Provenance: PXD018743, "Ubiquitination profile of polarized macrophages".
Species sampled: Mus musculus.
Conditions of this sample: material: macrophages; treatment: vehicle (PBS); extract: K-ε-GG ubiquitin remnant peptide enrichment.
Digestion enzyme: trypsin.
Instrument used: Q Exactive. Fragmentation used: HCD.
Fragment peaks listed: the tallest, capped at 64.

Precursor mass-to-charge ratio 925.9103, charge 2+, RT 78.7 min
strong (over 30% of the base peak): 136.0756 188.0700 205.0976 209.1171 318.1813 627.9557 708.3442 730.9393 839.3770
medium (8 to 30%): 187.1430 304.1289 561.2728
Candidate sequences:
* K[GG]GNFFMGGSDGGYTIW [highly likely, 90%]
Mods: a diglycine remnant of ubiquitin on K1; Monoisotopic mass: 1849.8094 Da; Precursor error: -1.8 ppm; Explained intensity: 57%; Protein: DAZ-associated protein 2 (Dazap2, Q9DCP9); Location: 153-168; Organism: Mus musculus
Peak identities: y1 205.0976; y2 318.1813; b4 561.2728; b5 708.3442; b6 839.3770; immonium Y 136.0756